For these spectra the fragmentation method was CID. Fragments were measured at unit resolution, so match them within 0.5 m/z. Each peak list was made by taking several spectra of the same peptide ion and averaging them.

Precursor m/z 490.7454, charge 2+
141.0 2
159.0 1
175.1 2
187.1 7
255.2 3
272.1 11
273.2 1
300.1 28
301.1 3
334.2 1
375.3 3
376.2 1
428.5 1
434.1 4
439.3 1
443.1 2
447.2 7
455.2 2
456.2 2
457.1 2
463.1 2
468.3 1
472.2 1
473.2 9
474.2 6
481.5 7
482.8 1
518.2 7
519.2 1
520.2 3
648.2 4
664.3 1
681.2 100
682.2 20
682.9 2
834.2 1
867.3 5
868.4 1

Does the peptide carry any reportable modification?
No, none.

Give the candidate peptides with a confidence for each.
1) LWYNQEK (probable)

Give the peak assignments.
272.1 [a2] | 300.1 [b2] | 434.1 [y6 2+] | 463.1 [b3] | 518.2 [y4] | 519.2 [y4 M+1] | 681.2 [y5] | 682.2 [y5 M+1] | 867.3 [y6] | 868.4 [y6 M+1]

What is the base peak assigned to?
m/z 681.2 is identified as y5, representing the last 5 residues (YNQEK), charge 1+.

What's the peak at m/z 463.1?
The ion b3 accounts for m/z 463.1: the first 3 residues (LWY), charge 1+.

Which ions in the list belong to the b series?
b2 and b3.